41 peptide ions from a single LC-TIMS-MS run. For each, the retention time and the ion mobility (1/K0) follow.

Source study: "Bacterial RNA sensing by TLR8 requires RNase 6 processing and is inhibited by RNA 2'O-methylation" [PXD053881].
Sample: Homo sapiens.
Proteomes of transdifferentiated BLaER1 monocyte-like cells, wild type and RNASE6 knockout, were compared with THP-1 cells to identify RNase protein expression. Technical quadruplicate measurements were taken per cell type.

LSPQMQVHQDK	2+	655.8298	11.2	0.959
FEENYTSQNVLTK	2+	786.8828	41.5	1.037
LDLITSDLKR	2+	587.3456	43.8	0.937
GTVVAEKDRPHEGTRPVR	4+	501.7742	6.8	0.797
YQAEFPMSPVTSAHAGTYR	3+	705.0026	52.7	0.901
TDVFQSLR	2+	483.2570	43.9	0.834
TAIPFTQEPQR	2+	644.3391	39.9	0.948
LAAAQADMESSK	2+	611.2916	13.1	0.887
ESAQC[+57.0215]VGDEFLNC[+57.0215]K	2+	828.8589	48.8	1.041
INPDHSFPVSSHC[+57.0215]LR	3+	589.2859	29.4	0.872
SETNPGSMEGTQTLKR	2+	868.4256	16.4	1.095
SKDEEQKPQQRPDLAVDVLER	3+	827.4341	38.1	0.916
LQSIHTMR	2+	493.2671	9.7	0.862
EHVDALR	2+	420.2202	10.0	0.752
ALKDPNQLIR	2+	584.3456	24.6	0.902
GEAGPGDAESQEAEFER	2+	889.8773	30.7	1.022
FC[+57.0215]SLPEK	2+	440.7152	17.8	0.801
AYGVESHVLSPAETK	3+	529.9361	30.4	0.788
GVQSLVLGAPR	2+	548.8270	47.6	0.927
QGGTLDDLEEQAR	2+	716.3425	39.5	0.973
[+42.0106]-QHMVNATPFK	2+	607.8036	28.3	0.917
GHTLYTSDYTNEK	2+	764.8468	16.5	1.003
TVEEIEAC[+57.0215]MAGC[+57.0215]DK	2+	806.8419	46.0	1.011
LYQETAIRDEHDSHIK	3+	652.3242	15.4	0.891
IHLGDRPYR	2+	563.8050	7.4	0.899
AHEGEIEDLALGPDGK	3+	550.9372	44.2	0.802
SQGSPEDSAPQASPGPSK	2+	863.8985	11.4	1.028
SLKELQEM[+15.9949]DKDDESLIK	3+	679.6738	37.0	0.881
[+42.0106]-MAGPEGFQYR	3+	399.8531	34.4	0.716
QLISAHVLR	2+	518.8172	29.2	0.900
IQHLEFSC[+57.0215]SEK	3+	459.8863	22.9	0.732
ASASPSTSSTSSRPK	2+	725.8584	2.7	1.031
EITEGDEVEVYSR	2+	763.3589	38.1	1.005
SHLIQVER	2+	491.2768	12.0	0.823
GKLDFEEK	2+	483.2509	11.8	0.841
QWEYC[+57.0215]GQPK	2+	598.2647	22.6	0.893
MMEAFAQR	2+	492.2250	27.3	0.834
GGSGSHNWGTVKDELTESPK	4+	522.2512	33.2	0.843
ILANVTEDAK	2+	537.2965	23.6	0.854
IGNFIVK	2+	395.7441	34.7	0.736
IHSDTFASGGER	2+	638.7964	8.8	0.924